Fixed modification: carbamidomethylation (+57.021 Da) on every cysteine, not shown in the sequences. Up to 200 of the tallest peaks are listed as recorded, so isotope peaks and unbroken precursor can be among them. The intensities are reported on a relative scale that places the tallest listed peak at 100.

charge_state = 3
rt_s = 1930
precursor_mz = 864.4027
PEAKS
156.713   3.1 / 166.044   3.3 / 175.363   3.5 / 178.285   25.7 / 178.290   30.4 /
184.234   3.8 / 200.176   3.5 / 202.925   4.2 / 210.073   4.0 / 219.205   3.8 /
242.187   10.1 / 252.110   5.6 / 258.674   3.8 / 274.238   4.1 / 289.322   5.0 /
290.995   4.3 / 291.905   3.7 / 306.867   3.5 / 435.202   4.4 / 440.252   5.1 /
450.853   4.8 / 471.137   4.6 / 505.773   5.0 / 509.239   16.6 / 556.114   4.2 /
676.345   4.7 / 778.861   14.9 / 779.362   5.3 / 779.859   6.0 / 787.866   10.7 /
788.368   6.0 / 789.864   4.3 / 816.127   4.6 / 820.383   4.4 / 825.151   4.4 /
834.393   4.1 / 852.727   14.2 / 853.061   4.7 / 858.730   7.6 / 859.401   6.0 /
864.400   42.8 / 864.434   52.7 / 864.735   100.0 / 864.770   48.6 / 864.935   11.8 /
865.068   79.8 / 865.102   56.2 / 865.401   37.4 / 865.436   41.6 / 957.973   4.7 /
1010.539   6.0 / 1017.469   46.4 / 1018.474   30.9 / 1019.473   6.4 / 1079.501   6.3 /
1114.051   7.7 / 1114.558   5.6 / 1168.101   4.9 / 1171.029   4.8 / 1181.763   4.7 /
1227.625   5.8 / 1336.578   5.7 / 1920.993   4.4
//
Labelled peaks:
435.202 → y3
440.252 → b8^2+
505.773 → b9^2+
509.239 → y9^2+
676.345 → y6
778.861 → b14-H2O^2+
779.362 → b14-H2O^2+ M+1
779.859 → b14-H2O^2+ M+2
787.866 → b14^2+
788.368 → b14^2+ M+1
858.730 → prec-NH3^3+
864.400 → prec^3+
864.735 → prec^3+ M+1
865.068 → prec^3+ M+2
865.401 → prec^3+ M+3
1010.539 → b9
1017.469 → y9
1018.474 → y9 M+1
1019.473 → y9 M+2
1171.029 → y21^2+
Candidates, best first:
1. IHHHGLLAMTDCSTPEDGLACQK (strong)
Mods: only the fixed ones
Elemental formula: C107H171N33O36S3
Calculated monoisotopic mass: 2590.1727 Da
Mass error: +5.2 ppm
Intensity explained: 50%
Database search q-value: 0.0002
Protein: Putative N-acetylmannosamine-6-phosphate 2-epimerase (nanE, Q8X9G9)
Position in protein: 122-144
Protein's organism: Escherichia coli
Order not fixed by the main ion series: I1-H2, H3-A8, T10-T14, P15-D17, G18-A20, C21-K23

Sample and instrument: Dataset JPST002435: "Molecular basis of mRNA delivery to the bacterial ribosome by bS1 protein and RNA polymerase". This sample is of Escherichia coli origin. Recorded for this sample: fraction: peptide SEC fraction 7. Enzymatic digestion was performed using trypsin. Data were collected with HCD fragmentation on Orbitrap Fusion Lumos.